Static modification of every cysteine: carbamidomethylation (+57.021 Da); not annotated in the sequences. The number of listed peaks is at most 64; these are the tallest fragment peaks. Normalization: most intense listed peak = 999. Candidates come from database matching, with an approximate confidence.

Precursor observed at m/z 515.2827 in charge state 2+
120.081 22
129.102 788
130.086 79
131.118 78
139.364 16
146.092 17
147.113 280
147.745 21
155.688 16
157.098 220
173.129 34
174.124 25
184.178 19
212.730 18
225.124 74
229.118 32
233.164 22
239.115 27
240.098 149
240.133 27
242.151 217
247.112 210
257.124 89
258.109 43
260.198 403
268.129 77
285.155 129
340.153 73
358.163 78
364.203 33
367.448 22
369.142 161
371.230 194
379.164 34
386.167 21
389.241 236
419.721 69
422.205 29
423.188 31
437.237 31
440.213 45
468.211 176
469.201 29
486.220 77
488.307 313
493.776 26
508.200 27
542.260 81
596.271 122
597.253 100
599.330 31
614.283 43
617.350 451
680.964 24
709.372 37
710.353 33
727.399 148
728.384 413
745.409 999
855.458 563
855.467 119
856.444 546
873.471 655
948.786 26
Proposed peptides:
- (+43.01)-IQQEVEIK (fair)
- (+43.01)-IQQEVELK (speculative)
Measured neutral mass: 1028.551 Da
Fragment ions (first sequence): a1 at 129.102 | y1-NH3 at 130.086 | y1 at 147.113 | b1 at 157.098 | int(EV) at 229.118 | int(QE-H2O) at 240.098 | int(QQ) at 257.124 | int(QE) at 258.109 | y2 at 260.198 | b2-NH3 at 268.129 | b2 at 285.155 | int(EVE-H2O) at 340.153 | int(EVE) at 358.163 | y6-H2O++ at 364.203 | y3-H2O at 371.230 | int(QQE) at 386.167 | y3 at 389.241 | y7++ at 437.237 | int(QEVE) at 486.220 | y4 at 488.307 | b4 at 542.260 | y5 at 617.350 | y6-H2O at 727.399 | y6-NH3 at 728.384 | y6 at 745.409 | y7-H2O at 855.458 | y7-NH3 at 856.444 | y7 at 873.471

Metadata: Species in the dataset: Spodoptera frugiperda and Trichoplusia ni. Sample details: strain: High Five; material: cells; extract: tryptic peptides, high pH reversed-phase prefractionated; method: MaxQuant Andromeda peak list, HCD FTMS. The proteins had been digested by trypsin. Peaks come from MaxQuant's processed lists, in which most multiply charged fragments are given as 1+.